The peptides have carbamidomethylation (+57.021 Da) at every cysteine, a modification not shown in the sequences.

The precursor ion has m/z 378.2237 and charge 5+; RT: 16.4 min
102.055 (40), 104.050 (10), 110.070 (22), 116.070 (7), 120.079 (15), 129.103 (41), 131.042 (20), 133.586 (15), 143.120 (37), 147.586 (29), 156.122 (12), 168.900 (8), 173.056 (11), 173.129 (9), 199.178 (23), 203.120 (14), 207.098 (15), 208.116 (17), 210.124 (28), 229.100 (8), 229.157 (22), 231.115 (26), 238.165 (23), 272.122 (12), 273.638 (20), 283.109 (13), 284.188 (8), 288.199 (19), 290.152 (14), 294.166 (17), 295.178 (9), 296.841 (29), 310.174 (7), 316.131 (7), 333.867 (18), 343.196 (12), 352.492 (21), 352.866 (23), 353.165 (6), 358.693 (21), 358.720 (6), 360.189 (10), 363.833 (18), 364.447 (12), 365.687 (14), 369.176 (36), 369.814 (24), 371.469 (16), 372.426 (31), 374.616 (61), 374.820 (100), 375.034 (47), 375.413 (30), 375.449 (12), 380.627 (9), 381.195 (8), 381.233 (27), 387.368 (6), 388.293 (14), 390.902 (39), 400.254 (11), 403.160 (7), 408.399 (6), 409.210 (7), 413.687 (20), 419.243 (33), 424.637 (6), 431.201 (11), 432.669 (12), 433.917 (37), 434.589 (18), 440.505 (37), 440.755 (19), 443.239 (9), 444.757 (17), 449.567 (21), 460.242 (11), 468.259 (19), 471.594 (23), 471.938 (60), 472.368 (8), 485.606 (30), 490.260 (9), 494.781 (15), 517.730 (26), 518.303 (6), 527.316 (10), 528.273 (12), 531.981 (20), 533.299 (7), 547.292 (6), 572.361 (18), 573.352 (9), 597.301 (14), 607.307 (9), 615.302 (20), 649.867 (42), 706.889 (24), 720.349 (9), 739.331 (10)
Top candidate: unidentified
Neutral mass: 1886.082 Da

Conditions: organism=Homo sapiens. Proteins were proteolysed with trypsin. Run on 6550 iFunnel Q-TOF LC/MS.